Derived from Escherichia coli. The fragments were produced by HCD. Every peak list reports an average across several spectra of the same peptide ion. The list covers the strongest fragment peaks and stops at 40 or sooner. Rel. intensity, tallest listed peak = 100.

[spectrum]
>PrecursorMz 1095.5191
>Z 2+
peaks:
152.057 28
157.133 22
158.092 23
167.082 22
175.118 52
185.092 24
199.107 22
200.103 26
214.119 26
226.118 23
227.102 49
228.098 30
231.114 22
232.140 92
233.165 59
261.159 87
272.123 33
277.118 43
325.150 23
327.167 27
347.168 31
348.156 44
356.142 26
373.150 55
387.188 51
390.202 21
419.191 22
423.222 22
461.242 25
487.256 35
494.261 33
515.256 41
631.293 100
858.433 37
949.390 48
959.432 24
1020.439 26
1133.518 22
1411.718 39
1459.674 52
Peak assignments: 175.118: y1, 232.140: y2, 347.168: y3, 515.256: y5, 858.433: y9, 373.150: b3, 158.092: y1-NH3, 231.114: a2, 387.188: internal LDGT
Sequences that fit:
  Q(-17.03)FNSDITVTN(+0.98)LDGTGKPAN(+0.98)GR	about even, 55%
  Q(-17.03)FN(+0.98)SDITVTNLDGTGKPAN(+0.98)GR	less likely, 35%
Protein: Multiphosphoryl transfer protein (fruB, P69811)
Organism: Escherichia coli